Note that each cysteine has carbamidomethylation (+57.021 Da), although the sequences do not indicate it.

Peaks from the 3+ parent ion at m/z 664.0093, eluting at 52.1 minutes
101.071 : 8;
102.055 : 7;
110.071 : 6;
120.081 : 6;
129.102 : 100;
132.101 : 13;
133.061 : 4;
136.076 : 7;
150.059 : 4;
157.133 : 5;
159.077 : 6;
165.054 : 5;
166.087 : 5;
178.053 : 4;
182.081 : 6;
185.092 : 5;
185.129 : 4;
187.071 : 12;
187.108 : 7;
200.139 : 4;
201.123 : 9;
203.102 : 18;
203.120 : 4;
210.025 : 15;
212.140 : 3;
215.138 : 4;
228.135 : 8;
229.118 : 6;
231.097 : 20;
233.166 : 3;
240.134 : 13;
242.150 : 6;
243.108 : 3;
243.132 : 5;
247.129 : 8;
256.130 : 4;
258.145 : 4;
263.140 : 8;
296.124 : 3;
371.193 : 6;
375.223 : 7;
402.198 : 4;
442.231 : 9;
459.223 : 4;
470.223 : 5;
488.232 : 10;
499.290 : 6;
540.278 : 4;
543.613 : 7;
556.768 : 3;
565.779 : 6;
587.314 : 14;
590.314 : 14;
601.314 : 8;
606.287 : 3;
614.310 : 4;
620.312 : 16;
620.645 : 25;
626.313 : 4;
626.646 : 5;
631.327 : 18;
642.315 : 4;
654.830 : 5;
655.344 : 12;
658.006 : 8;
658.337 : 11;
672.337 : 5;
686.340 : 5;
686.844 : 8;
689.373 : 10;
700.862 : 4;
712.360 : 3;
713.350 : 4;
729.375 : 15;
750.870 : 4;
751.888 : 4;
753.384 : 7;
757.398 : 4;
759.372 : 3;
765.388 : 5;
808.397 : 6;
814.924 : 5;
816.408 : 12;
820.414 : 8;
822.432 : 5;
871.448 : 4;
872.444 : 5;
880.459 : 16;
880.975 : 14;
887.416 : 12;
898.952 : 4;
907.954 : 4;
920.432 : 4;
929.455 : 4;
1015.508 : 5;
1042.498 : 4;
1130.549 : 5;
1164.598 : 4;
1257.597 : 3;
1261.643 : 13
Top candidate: TEKELQPSEKMVSGAKDL
Posterior probability: 99%
Modifications: none
Backbone bonds with an ion: 13 of 17
From protein: Perilipin-4 (PLIN4, Q96Q06)
Location: 77-94
Species: Homo sapiens
Observed mass: 1989.006 Da
Stretches of unproven order: T1-E2, S8-E9, S13-A15
Peak identities:
m/z 101.071: imm(Q)
m/z 102.055: imm(E)
m/z 132.101: y1
m/z 203.102: a2
m/z 229.118: y2-H2O
m/z 231.097: b2
m/z 247.129: y2
m/z 371.193: int ELQ
m/z 375.223: y3
m/z 402.198: y8-NH3²⁺
m/z 470.223: b4-H2O
m/z 488.232: b4
m/z 587.314: y16³⁺
m/z 590.314: y6
m/z 601.314: b5
m/z 631.327: y12²⁺
m/z 642.315: b11-H2O²⁺
m/z 658.006: prec-H2O³⁺
m/z 658.337: prec-NH3³⁺
m/z 672.337: int PSEKMV
m/z 686.340: y13-H2O²⁺
m/z 686.844: y13-NH3²⁺
m/z 689.373: y7
m/z 700.862: b12²⁺
m/z 712.360: b6-NH3
m/z 729.375: b6
m/z 751.888: y14²⁺
m/z 808.397: b15²⁺
m/z 816.408: y15²⁺
m/z 820.414: y8
m/z 871.448: y16-H2O²⁺
m/z 872.444: b16²⁺
m/z 880.459: y16²⁺
m/z 1042.498: b9
m/z 1164.598: y11
m/z 1261.643: y12

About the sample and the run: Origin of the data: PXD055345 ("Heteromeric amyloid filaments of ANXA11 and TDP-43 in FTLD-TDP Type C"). The sample is from Homo sapiens. Enzymatic digestion was performed using chymotrypsin. Acquired on Q Exactive Plus with HCD.